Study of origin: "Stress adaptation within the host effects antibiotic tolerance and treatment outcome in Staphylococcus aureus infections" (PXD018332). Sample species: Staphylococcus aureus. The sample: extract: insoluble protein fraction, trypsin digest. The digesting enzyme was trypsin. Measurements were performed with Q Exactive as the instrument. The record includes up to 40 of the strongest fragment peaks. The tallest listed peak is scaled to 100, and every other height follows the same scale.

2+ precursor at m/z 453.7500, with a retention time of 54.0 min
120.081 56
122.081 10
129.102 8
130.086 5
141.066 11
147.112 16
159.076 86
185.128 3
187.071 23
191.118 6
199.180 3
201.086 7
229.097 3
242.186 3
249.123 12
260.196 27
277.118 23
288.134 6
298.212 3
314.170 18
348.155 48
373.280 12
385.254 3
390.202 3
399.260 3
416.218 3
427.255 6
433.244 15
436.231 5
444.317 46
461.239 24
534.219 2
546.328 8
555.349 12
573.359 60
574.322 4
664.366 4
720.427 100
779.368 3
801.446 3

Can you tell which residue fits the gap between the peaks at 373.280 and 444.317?
The two peaks differ by 71.037; this matches alanine (A), residue mass 71.037.

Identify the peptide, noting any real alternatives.
DAFEALIK
Confidence: firm, 99%

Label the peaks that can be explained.
  120.081 immonium F
  129.102 y_1-H2O
  130.086 y_1-NH3
  147.112 y_1
  159.076 a_2
  185.128 internal-AL
  187.071 b_2
  201.086 internal-EA
  242.186 y_2-H2O
  249.123 internal-FE-CO
  260.196 y_2
  277.118 internal-FE
  298.212 internal-ALI
  314.170 internal-EAL
  348.155 internal-AFE
  373.280 y_3
  427.255 internal-EALI
  444.317 y_4
  461.239 internal-FEAL
  534.219 b_5
  555.349 y_5-H2O
  573.359 y_5
  720.427 y_6

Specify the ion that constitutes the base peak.
The peak at m/z 720.427 is y_6: the last 6 residues (FEALIK), charge 1+.

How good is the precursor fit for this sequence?
Theory gives m/z 453.7502; the error is then -0.4 ppm.

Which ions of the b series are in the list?
b2 and b5.

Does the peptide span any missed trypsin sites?
No missed cleavages.